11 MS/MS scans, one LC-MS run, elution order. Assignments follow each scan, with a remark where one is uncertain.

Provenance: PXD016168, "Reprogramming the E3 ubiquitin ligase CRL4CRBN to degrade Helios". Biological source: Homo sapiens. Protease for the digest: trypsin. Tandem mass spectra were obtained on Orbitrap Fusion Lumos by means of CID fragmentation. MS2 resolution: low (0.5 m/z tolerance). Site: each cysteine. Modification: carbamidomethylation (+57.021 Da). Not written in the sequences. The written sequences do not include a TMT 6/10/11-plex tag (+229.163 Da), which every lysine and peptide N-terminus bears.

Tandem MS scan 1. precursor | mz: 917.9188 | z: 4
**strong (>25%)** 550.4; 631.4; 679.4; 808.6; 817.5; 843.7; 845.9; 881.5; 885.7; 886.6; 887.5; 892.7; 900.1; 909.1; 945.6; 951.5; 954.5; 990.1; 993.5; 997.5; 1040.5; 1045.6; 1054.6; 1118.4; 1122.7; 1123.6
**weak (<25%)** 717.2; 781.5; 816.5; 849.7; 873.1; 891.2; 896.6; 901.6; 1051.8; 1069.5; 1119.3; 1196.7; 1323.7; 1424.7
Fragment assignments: 550.4 = y3+ | 679.4 = y4+ | 808.6 = y5+ | 993.5 = y7+ | 954.5 = y16++ | 990.1 = y17++ | 1054.6 = y18++ | 817.5 = b5+ | 1323.7 = b10+ | 1424.7 = b11+ | 781.5 = b12++ | 845.9 = b13++ | 881.5 = b14++ | 1118.4 = b19++ | 997.5 = b26+++ | 1040.5 = b27+++ | 1069.5 = b28+++ | 1045.6 = y18-H2O++ | 1196.7 = b21-H2O++ | 945.6 = y16-H2O++ or y25-H2O+++ | 951.5 = y25+++ or b16-H2O++ | 1122.7 = y8+ or y19++
Candidates:
1. TIEEN[+0.9840]SFGSQTHEAASNSDSSHEGQEESSK	60%
2. TIEENSFGSQ[+0.9840]THEAASNSDSSHEGQEESSK	20%
The site of the modification is ambiguous.
Precursor neutral mass: 3667.646 Da

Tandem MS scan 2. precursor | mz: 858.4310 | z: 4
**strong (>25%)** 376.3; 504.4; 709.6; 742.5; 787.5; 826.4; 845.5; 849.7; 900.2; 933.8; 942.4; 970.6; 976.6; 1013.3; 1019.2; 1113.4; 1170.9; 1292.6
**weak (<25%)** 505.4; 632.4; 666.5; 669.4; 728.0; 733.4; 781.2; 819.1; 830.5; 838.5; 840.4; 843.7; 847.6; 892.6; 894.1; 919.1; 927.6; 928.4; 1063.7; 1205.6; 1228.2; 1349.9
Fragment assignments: 376.3 = y1+ | 504.4 = y2+ | 632.4 = y3+ | 733.4 = y4+ | 847.6 = y5+ | 976.6 = y6+ | 1205.6 = y8+ | 728.0 = b11++ | 942.4 = b15++ | 666.5 = b16+++ | 1063.7 = b17++ | 709.6 = b17+++ | 1113.4 = b18++ | 742.5 = b18+++ | 819.1 = b20+++ | 1292.6 = b21++ | 900.2 = b22+++ | 1019.2 = b25+++ | 830.5 = y5-NH3+ | 781.2 = y18+++ or b19+++ | 892.6 = b14++ or b6+ | 1170.9 = y18++ or b19++ | 505.4 = y2+ 13C
Candidates:
1. EEPGHIPTQHVEEAVNEVDNENTQQK with an M+1 precursor	90%
2. EEPGHIPTQHVEEAVN[+0.9840]EVDNENTQQK	5%
The extra dalton could be deamidation or an isotope peak.
Protein match: Isoform 3 of Ligand-dependent corepressor (LCOR, Q96JN0-3); Protein's organism: Homo sapiens; Precursor neutral mass: 3429.695 Da (M+1 peak)

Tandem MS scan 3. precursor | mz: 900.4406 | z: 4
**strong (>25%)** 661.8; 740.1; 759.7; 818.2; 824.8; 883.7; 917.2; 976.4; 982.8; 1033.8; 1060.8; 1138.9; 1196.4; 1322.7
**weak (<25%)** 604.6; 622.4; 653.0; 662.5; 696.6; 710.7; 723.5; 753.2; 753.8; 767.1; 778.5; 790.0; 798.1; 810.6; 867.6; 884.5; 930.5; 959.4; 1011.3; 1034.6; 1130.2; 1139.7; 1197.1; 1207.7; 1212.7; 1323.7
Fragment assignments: 778.5 = y5+ | 696.6 = y11++ | 740.1 = y12++ | 818.2 = y14++ | 883.7 = y15++ | 976.4 = y17++ | 1033.8 = y18++ | 1138.9 = y20++ | 759.7 = y20+++ | 1196.4 = y21++ | 798.1 = y21+++ | 930.5 = y26+++ | 959.4 = y27+++ | 622.4 = b4+ | 723.5 = b5+ | 810.6 = b6+ | 867.6 = b7+ | 1207.7 = b11+ | 1322.7 = b12+ | 661.8 = b12++ | 710.7 = b13++ | 767.1 = b14++ | 824.8 = b15++ | 917.2 = b17++ | 982.8 = b18++ | 1011.3 = b19++ | 1060.8 = b20++ | 604.6 = b11++ or b4-H2O+ | 1323.7 = b12+ 13C
Candidates:
1. HGVVTSGPGGEDPLDGQMGVSTNSSSHPMSSK with an M+1 precursor	80%
Precursor neutral mass: 3597.733 Da (M+1 peak)

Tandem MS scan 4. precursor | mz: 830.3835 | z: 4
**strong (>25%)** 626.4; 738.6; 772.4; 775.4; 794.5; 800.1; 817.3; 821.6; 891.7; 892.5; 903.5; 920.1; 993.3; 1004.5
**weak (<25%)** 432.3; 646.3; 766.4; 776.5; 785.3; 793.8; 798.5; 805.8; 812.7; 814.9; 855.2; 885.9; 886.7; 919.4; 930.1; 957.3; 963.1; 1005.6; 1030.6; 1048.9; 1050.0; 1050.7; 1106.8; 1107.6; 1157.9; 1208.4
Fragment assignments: 432.3 = y3+ | 646.3 = y5+ | 775.4 = y6+ | 903.5 = y7+ | 1004.5 = y8+ | 805.8 = y13++ | 785.3 = y19+++ | 626.4 = b4+ | 855.2 = b13++ | 919.4 = b14++ | 993.3 = b15++ | 1157.9 = b18++ | 1208.4 = b19++ | 776.5 = y6+ 13C | 1005.6 = y8+ 13C
Candidates:
1. APLDPELHQESDM[+15.9949]EFNNTTQEDVQER with an M+1 precursor	90%
Protein match: Golgin subfamily B member 1 (GOLGB1, Q14789); Protein's organism: Homo sapiens; Precursor neutral mass: 3317.505 Da (M+1 peak)

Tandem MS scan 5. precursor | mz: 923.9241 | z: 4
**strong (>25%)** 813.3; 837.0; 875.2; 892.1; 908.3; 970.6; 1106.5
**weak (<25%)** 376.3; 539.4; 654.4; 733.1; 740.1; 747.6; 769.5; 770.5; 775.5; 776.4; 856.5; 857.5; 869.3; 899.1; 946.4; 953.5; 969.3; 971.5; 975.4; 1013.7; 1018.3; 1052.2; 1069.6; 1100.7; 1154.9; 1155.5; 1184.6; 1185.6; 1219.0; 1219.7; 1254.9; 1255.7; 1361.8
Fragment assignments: 376.3 = y1+ | 539.4 = y2+ | 654.4 = y3+ | 769.5 = y4+ | 856.5 = y5+ | 970.6 = y6+ | 1069.6 = y7+ | 1184.6 = y8+ | 1255.7 = y9+ | 1154.9 = b18++ | 953.5 = y6-NH3+ | 857.5 = y5+ 13C | 971.5 = y6+ 13C | 1185.6 = y8+ 13C
Candidates:
1. EEMGNEHISVHPENSDCIQADVNSDDYK with an M+2 precursor	65%
2. EEMGN[+0.9840]EHISVHPENSDCIQADVNSDDYK with an M+1 precursor	15%
3. EEMGNEHISVHPEN[+0.9840]SDCIQADVNSDDYK with an M+1 precursor	5%
The extra dalton could be deamidation or an isotope peak.
Protein match: Terminal uridylyltransferase 7 (TUT7, Q5VYS8); Protein's organism: Homo sapiens; Precursor neutral mass: 3691.667 Da (M+2 peak)

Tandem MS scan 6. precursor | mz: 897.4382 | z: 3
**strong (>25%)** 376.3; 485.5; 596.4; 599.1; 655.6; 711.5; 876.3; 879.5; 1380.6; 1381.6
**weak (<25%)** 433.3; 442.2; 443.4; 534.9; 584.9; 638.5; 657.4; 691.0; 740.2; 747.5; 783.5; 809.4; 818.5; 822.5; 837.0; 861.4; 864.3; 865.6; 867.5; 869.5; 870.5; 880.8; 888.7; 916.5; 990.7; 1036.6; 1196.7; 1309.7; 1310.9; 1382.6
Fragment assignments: 1380.6 = y12+ | 691.0 = y12++ | 747.5 = y13++ | 485.5 = b6++ | 534.9 = b7++ | 1196.7 = b8+ | 599.1 = b8++ | 1309.7 = b9+ | 655.6 = b9++ | 876.3 = b13-H2O++ | 1381.6 = y12+ 13C
Candidates:
1. ILNHFDVQLPESM[+15.9949]EDDGLSER with an M+1 precursor	60%
Precursor neutral mass: 2689.293 Da (M+1 peak)

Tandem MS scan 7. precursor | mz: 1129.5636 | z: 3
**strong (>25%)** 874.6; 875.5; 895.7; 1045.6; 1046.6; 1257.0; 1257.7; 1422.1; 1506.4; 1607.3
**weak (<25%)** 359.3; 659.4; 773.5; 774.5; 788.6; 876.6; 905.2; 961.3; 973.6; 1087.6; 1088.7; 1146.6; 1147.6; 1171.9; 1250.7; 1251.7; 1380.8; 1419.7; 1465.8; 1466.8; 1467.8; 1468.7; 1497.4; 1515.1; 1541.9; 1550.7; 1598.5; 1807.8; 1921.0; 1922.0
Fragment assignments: 659.4 = y6+ | 773.5 = y7+ | 874.6 = y8+ | 973.6 = y9+ | 1087.6 = y10+ | 1250.7 = y11+ | 1466.8 = y13+ | 1419.7 = b12+ | 1807.8 = b16+ | 1921.0 = b17+ | 961.3 = b17++ | 1257.0 = b22++ | 1422.1 = b25++ | 1550.7 = b28++ | 895.7 = b16-H2O++ | 359.3 = y3+ or b1+ | 1515.1 = y29++ or b27++ | 1088.7 = y10+ 13C | 1467.8 = y13+ 13C | 1922.0 = b17+ 13C
Candidates:
1. Q[+0.9840]TAEESGITNSASSTLLSEYNVTNNSVALR	65%
2. QTAEESGITN[+0.9840]SASSTLLSEYNVTNNSVALR	15%
The site of the modification is ambiguous.
Precursor neutral mass: 3385.669 Da

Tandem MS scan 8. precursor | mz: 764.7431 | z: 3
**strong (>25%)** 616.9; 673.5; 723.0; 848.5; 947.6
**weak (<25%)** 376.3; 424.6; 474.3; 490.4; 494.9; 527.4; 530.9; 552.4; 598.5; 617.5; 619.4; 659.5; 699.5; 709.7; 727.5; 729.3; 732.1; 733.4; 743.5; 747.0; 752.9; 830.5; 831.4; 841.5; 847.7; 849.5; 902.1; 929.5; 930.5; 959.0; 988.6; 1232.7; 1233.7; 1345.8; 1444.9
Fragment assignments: 376.3 = y1+ | 490.4 = y2+ | 619.4 = y3+ | 733.4 = y4+ | 848.5 = y5+ | 947.6 = y6+ | 474.3 = y6++ | 530.9 = y7++ | 527.4 = b3+ | 598.5 = b4+ | 727.5 = b5+ | 841.5 = b6+ | 988.6 = b7+ | 494.9 = b7++ | 552.4 = b8++ | 1232.7 = b9+ | 616.9 = b9++ | 1345.8 = b10+ | 673.5 = b10++ | 1444.9 = b11+ | 723.0 = b11++ | 902.1 = b14++ | 959.0 = b15++ | 830.5 = y5-H2O+ | 831.4 = y5-NH3+ | 929.5 = y6-H2O+ | 699.5 = a5+ | 849.5 = y5+ 13C | 1233.7 = b9+ 13C
Candidates:
1. VVVAENFDEIVN[+0.9840]NENK	75%
2. VVVAENFDEIVNN[+0.9840]ENK	25%
The site of the modification is ambiguous.
Protein match: Protein disulfide-isomerase A3 (PDIA3, P30101); Protein's organism: Homo sapiens; Precursor neutral mass: 2291.207 Da

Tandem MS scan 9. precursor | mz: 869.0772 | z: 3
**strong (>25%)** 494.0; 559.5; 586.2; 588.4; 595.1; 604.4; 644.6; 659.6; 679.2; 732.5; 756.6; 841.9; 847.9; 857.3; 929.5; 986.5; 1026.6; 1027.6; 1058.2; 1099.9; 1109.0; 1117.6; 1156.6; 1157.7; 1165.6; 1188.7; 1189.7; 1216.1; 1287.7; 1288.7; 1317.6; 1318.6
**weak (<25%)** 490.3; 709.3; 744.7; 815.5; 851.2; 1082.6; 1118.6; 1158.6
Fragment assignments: 490.3 = y4+ | 604.4 = y5+ | 732.5 = y6+ | 1026.6 = y8+ | 1317.6 = y10+ | 659.6 = y10++ | 709.3 = y11++ | 744.7 = y12++ | 588.4 = b4+ | 929.5 = b7+ | 986.5 = b8+ | 1117.6 = b9+ | 1188.7 = b10+ | 595.1 = b10++ | 1287.7 = b11+ | 644.6 = b11++ | 1058.2 = b17++ | 1027.6 = y8+ 13C | 1118.6 = b9+ 13C | 1288.7 = b11+ 13C | 1318.6 = y10+ 13C
Candidates:
1. SLGTPEDGMAVCMFM[+15.9949]QNTLTR with an M+1 precursor	75%
2. SLGTPEDGMAVCM[+15.9949]FMQNTLTR with an M+1 precursor	20%
The site of the modification is ambiguous.
Protein match: Ethylmalonyl-CoA decarboxylase (ECHDC1, Q9NTX5); Protein's organism: Homo sapiens; Precursor neutral mass: 2604.210 Da (M+1 peak)

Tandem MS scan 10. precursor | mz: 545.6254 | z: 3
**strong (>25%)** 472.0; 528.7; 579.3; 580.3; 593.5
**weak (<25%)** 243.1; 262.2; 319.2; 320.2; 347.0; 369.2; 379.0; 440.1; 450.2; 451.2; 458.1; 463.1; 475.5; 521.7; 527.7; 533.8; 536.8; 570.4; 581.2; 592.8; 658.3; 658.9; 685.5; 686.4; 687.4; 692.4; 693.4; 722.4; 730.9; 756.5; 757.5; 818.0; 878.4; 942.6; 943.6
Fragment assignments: 262.2 = y2+ | 319.2 = y3+ | 450.2 = y4+ | 579.3 = y5+ | 692.4 = y6+ | 347.0 = y6++ | 878.4 = y7+ | 440.1 = y7++ | 475.5 = y8++ | 570.4 = b3+ | 685.5 = b4+ | 756.5 = b5+ | 942.6 = b6+ | 472.0 = b6++ | 528.7 = b7++ | 592.8 = b8++ | 658.3 = b9++
Candidates:
1. QLVDAWIEMGSR with an M+1 precursor	99%
Protein match: Vacuolar protein sorting-associated protein 18 homolog (VPS18, Q9P253); Protein's organism: Homo sapiens; Precursor neutral mass: 1633.854 Da (M+1 peak)

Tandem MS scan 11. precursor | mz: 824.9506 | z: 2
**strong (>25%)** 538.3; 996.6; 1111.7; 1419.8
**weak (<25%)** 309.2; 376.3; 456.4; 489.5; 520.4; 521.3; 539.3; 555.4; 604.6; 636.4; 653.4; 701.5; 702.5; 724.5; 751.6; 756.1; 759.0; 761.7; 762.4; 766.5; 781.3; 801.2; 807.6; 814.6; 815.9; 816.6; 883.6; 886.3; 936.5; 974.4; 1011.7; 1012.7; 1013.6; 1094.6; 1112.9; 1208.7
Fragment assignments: 538.3 = y5+ | 653.4 = y6+ | 766.5 = y7+ | 1094.6 = y10+ | 456.4 = b2+ | 555.4 = b3+ | 883.6 = b6+ | 996.6 = b7+ | 1111.7 = b8+ | 1208.7 = b9+ | 1419.8 = b11+ | 521.3 = y5-NH3+ | 815.9 = prec-H2O++ | 539.3 = y5+ 13C
Candidates:
1. LLVPCALDPPNPN	99%
Protein match: SUMO-activating enzyme subunit 2 (UBA2, Q9UBT2); Protein's organism: Homo sapiens; Precursor neutral mass: 1647.887 Da